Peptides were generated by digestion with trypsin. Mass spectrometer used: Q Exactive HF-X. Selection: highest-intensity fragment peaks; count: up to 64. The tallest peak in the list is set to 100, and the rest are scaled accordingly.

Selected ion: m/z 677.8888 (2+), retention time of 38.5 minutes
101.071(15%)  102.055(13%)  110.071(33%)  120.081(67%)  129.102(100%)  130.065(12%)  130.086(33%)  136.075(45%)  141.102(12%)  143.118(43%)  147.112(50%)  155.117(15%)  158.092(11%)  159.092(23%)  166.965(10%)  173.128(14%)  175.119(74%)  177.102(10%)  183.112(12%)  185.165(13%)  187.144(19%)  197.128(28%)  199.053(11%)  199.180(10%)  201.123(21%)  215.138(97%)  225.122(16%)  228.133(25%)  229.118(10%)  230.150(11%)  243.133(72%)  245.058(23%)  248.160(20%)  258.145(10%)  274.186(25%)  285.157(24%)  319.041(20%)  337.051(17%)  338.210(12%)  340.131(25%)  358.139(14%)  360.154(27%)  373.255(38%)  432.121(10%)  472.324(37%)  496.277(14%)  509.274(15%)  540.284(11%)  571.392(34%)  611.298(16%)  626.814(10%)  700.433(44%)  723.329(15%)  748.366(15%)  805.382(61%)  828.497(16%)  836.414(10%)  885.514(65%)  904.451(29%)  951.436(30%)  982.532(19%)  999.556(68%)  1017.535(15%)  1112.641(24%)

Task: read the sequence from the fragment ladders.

In neutral form, the 2+ precursor at m/z 677.8888 has a mass of 1353.763 Da.

y series read C-terminus first; origin at water plus a proton (19.018):
y1 175.119: +156.101 = R
y2 274.186: +99.067 = V
y3 373.255: +99.069 = V
y4 472.324: +99.069 = V
y5 571.392: +99.068 = V
y6 700.433: +129.041 = E
y7 828.497: +128.064 = Q
y8 885.514: +57.017 = G
y9 999.556: +114.042 = N
y10 1112.641: +113.085 = L/I
MH+ exceeds the last y ion by 242.13, corresponding to a gap consistent with E + L/I, or K + N

Combined: <gap 242.13>LNGQEVVVVR. These steps give only the mass of each gap. Read L as L or I.

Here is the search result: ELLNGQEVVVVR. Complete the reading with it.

242.13: EL, 242.127 by calculation
The peptide's calculated mass is 1353.762 Da.

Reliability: firm
Ions assigned: 101.071 [Imm-Q], 102.055 [a1], 158.092 [y1-NH3], 175.119 [y1], 215.138 [a2], 225.122 [b2-H2O], 243.133 [b2], 274.186 [y2], 285.157 [int. LNG], 338.210 [b3-H2O], 373.255 [y3], 472.324 [y4], 509.274 [b5-H2O], 571.392 [y5], 700.433 [y6], 828.497 [y7], 885.514 [y8], 999.556 [y9], 1112.641 [y10]